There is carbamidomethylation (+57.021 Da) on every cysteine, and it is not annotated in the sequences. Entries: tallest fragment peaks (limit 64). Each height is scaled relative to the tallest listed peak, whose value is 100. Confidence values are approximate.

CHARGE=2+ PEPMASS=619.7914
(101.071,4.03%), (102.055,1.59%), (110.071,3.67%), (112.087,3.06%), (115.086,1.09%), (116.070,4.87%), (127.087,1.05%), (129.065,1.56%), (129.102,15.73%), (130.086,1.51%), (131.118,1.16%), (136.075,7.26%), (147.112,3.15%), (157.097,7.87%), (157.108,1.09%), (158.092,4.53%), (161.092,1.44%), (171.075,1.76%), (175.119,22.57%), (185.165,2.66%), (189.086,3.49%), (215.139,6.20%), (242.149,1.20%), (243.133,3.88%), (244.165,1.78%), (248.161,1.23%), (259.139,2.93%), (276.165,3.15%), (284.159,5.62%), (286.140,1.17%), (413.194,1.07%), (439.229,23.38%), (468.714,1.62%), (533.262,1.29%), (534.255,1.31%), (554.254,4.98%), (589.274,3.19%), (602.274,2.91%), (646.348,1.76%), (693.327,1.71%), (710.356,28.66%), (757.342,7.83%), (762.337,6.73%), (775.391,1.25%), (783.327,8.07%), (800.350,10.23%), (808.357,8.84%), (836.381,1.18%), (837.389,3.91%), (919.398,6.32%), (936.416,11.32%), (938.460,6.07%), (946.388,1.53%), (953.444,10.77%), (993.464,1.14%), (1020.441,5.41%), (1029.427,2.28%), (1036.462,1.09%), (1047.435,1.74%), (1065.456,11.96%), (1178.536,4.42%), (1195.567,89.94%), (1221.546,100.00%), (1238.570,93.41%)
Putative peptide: [+43.0058]-LEQDRDYTR (confidence 90%)
Modifications: carbamylation on the N-terminus | Share of listed intensity explained: 50% | Bond coverage: 8 of 8 | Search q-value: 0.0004 | Source protein: Serine/threonine-protein kinase 10 (STK10, O94804) | Location: 644-652 | Observed mass: 1237.568 Da | Residues the ladder does not order: none
Labelled peaks:
(101.071,4.03%) immonium Q, (102.055,1.59%) immonium E, (110.071,3.67%) none, (112.087,3.06%) immonium R-NH3, (115.086,1.09%) none, (116.070,4.87%) none, (127.087,1.05%) none, (129.065,1.56%) none, (129.102,15.73%) a1, (130.086,1.51%) none, (131.118,1.16%) none, (136.075,7.26%) immonium Y, (147.112,3.15%) none, (157.097,7.87%) b1, (157.108,1.09%) y1-H2O, (158.092,4.53%) y1-NH3, (161.092,1.44%) none, (171.075,1.76%) none, (175.119,22.57%) y1, (185.165,2.66%) none, (189.086,3.49%) none, (215.139,6.20%) none, (242.149,1.20%) none, (243.133,3.88%) none, (244.165,1.78%) none, (248.161,1.23%) none, (259.139,2.93%) y2-NH3, (276.165,3.15%) y2, (284.159,5.62%) none, (286.140,1.17%) b2, (413.194,1.07%) y6++, (439.229,23.38%) y3, (468.714,1.62%) y7-NH3++, (533.262,1.29%) none, (534.255,1.31%) none, (554.254,4.98%) y4, (589.274,3.19%) none, (602.274,2.91%) none, (646.348,1.76%) none, (693.327,1.71%) y5-NH3, (710.356,28.66%) y5, (757.342,7.83%) none, (762.337,6.73%) none, (775.391,1.25%) none, (783.327,8.07%) b6-NH3, (800.350,10.23%) b6, (808.357,8.84%) y6-NH3, (836.381,1.18%) none, (837.389,3.91%) none, (919.398,6.32%) none, (936.416,11.32%) y7-NH3, (938.460,6.07%) none, (946.388,1.53%) b7-NH3, (953.444,10.77%) y7, (993.464,1.14%) none, (1020.441,5.41%) none, (1029.427,2.28%) none, (1036.462,1.09%) none, (1047.435,1.74%) b8-NH3, (1065.456,11.96%) y8-NH3, (1178.536,4.42%) none, (1195.567,89.94%) none, (1221.546,100.00%) none, (1238.570,93.41%) p

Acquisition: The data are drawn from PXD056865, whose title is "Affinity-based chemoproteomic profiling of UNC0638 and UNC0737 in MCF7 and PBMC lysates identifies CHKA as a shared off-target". Organism of origin: Homo sapiens. Conditions of this sample: strain: peripheral blood mononuclear cells; material: whole cell lysate; extract: affinity pull-down on immobilised UNC0965 (biotinylated UNC0638). For digestion, trypsin was used. Mass spectrometer: Q Exactive. Where isotope peaks gave a fragment's charge, it was converted to its singly charged m/z.